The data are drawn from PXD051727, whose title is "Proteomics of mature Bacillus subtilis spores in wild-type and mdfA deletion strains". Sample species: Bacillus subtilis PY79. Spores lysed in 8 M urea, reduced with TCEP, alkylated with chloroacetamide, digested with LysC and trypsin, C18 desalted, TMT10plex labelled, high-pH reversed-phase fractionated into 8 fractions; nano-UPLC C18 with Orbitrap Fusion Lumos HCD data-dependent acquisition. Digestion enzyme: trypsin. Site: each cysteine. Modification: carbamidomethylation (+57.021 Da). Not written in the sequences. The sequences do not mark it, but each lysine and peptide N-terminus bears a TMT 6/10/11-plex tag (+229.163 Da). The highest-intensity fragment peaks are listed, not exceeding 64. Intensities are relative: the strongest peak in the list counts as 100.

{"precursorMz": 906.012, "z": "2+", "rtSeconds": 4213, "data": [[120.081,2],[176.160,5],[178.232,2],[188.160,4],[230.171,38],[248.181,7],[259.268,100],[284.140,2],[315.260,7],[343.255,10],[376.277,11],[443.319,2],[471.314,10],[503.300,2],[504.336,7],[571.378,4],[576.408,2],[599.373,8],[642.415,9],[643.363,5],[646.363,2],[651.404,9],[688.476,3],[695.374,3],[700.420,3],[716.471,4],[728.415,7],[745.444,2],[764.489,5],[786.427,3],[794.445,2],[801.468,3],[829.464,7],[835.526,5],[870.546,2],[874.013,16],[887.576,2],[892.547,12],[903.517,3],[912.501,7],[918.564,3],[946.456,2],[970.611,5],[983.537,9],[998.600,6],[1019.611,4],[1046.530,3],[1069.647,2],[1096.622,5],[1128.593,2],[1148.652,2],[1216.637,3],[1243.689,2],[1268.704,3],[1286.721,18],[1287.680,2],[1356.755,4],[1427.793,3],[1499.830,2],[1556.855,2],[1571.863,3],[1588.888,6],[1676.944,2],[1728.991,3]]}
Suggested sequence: LQQETM[+15.9949]ALFQK [99%]
Elemental formula: C75[13C]8H137N17[15N]2O23S | Matched intensity: 43% | Cleavages seen: 10 of 10 | From protein: Membrane protein insertase MisCA (misCA, Q01625) | Species: Bacillus subtilis | Neutral mass: 1810.009 Da | Order taken from the database: none
Ion assignments: 120.081 [Imm-F]; 230.171 [intact tag]; 315.260 [a1]; 343.255 [b1]; 376.277 [y1]; 443.319 [a2]; 471.314 [b2]; 504.336 [y2]; 571.378 [a3]; 599.373 [b3]; 651.404 [y3]; 700.420 [a4]; 728.415 [b4]; 764.489 [y4]; 801.468 [a5]; 829.464 [b5]; 835.526 [y5]; 874.013 [precursor-CH4SO²⁺]; 912.501 [b6-CH4SO]; 918.564 [y6-CH4SO]; 983.537 [b7-CH4SO]; 1019.611 [y7-CH4SO]; 1096.622 [b8-CH4SO]; 1148.652 [y8-CH4SO]; 1243.689 [b9-CH4SO]